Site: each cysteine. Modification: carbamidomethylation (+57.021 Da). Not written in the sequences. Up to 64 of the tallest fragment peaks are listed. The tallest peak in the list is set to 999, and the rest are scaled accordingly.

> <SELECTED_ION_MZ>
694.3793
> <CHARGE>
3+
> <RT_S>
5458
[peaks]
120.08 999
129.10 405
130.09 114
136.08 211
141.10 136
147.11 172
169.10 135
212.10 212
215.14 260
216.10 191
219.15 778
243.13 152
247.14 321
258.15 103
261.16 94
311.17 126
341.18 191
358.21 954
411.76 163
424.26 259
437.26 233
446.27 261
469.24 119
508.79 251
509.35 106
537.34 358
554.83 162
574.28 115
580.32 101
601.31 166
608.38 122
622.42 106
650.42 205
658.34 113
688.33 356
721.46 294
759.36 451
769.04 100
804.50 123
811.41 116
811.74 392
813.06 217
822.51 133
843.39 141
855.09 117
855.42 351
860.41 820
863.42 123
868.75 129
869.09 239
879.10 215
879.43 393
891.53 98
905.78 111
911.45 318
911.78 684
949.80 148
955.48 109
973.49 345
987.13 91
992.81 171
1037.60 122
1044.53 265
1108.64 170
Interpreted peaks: 147.11 is y1 +K; 261.16 is y2 +N; 358.21 is y3 +P; 574.28 is y5 +SE; 688.33 is y6 +N; 759.36 is y7 +A; 860.41 is y8 +T; 973.49 is y9 +L; 1044.53 is y10 +A; 424.26 is b4; 537.34 is b5 +I; 650.42 is b6 +I; 721.46 is b7 +A; 822.51 is b8 +T; 1037.60 is b10 +SQ; 1108.64 is b11 +A; 129.10 is y1-H2O; 130.09 is y1-NH3; 341.18 is y3-NH3; 469.24 is y4-H2O; 843.39 is y8-NH3; 955.48 is y9-H2O; 804.50 is b8-H2O; 891.53 is b9-H2O; 509.35 is a5; 311.17 is int(PVN); 608.38 is int(PVNIIA)
What it could be:
#1 LPVNIIATSQALTANSEPNK | 99%
Mods: none
Chemical formula: C90H153N25O31
Protein: Protein split ends isoform X1 (LOC113492996, A0A7E5VE49)
Protein positions: 2402-2421
Species: Trichoplusia ni
Precursor neutral mass: 2080.116 Da
Order not shown by the fragments: L1-N4, S9-Q10, S16-E17

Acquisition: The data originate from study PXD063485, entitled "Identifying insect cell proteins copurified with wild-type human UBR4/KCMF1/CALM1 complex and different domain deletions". Sample: Trichoplusia ni. Digestion protease: trypsin. Note that the data were acquired on Orbitrap Exploris 480 with HCD fragmentation.